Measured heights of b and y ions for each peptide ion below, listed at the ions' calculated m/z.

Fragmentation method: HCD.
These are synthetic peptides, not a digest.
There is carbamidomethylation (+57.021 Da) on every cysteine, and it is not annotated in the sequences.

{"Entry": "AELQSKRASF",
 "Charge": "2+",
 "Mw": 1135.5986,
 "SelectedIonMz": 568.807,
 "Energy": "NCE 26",
 "mz_values": [166.086, 201.087, 253.118, 314.171, 407.233, 412.225, 442.230, 442.751, 468.767, 480.257, 486.267, 529.262, 533.288, 608.352, 695.383, 813.458, 823.442, 884.495, 936.526, 971.527],
 "intensity_values": [3, 29, 3, 12, 5, 11, 7, 5, 100, 11, 22, 3, 16, 10, 42, 3, 27, 2, 20, 1],
 "ion": ["y1+", "b2+", "y2+", "b3+", "b7++", "y7++", "b4+", "b8++", "y8++", "y4+", "b9++", "b5+", "y9++", "y5+", "y6+", "b7+", "y7+", "b8+", "y8+", "b9+"]}

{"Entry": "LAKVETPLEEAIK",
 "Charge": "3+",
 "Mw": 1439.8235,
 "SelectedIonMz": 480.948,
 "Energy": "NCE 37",
 "mz_values": [147.113, 185.128, 260.197, 313.223, 321.695, 331.234, 370.221, 400.232, 412.292, 460.277, 589.319, 591.324, 642.382, 702.403, 799.456, 900.504, 1029.546, 1110.604, 1128.615],
 "intensity_values": [72, 37, 37, 8, 2, 37, 5, 40, 24, 43, 100, 2, 45, 65, 58, 8, 8, 2, 8],
 "ion": ["y1+", "b2+", "y2+", "b3+", "b6++", "y3+", "b7++", "y7++", "b4+", "y4+", "y5+", "b11++", "b6+", "y6+", "y7+", "y8+", "y9+", "b10+", "y10+"]}

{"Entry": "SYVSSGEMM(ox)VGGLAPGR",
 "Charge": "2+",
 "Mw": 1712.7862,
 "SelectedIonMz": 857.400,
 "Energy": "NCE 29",
 "mz_values": [251.103, 329.193, 350.171, 400.230, 437.203, 570.336, 627.357, 682.818, 726.426, 873.461, 1004.502, 1190.566, 1277.598, 1364.630],
 "intensity_values": [67, 100, 17, 36, 6, 5, 42, 7, 18, 17, 16, 18, 8, 29],
 "ion": ["b2+", "y3+", "b3+", "y4+", "b4+", "y6+", "y7+", "y14++", "y8+", "y9+", "y10+", "y12+", "y13+", "y14+"]}